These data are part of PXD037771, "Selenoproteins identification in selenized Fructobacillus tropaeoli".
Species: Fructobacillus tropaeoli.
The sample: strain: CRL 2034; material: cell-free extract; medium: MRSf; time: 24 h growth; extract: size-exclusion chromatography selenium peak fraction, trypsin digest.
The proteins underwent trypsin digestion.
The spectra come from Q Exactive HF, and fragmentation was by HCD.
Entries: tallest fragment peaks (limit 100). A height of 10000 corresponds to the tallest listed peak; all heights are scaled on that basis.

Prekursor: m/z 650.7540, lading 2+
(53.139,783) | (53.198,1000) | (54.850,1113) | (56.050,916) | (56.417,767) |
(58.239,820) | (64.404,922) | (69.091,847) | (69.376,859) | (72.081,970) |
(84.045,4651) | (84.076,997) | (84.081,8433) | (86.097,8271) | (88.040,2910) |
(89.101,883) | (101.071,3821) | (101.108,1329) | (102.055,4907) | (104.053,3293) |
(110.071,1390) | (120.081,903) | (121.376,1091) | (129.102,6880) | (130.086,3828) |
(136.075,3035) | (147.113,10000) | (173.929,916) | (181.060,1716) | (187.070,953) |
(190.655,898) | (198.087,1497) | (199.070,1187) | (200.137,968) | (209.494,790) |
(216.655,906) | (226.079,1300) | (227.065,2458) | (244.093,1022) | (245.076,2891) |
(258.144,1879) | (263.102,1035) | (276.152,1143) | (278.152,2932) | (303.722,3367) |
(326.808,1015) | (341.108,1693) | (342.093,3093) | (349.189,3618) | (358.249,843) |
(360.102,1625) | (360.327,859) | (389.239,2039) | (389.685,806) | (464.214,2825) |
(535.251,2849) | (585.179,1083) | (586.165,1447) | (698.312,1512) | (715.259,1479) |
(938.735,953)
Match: QDDEDYADAMK (confidence 99%)
PTMs: none
Matched intensity: 61%
Cleavages seen: 7 of 10
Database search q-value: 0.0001
Species: Fructobacillus tropaeoli
Measured neutral mass: 1299.493 Da
Stretches of unproven order: Q1-D2, D3-D5
Peaks accounted for:
84.045,imm. E-H2O
84.081,imm. K-NH3
88.040,imm. D
101.071,a1
101.108,imm. K
102.055,imm. E
104.053,imm. M
129.102,y1-H2O
130.086,y1-NH3
136.075,imm. Y
147.113,y1
226.079,b2-H2O
227.065,b2-NH3
244.093,b2
278.152,y2
341.108,b3-H2O
342.093,b3-NH3
349.189,y3
360.102,internal DDE
464.214,y4
535.251,y5
585.179,b5-H2O
586.165,b5-NH3
698.312,y6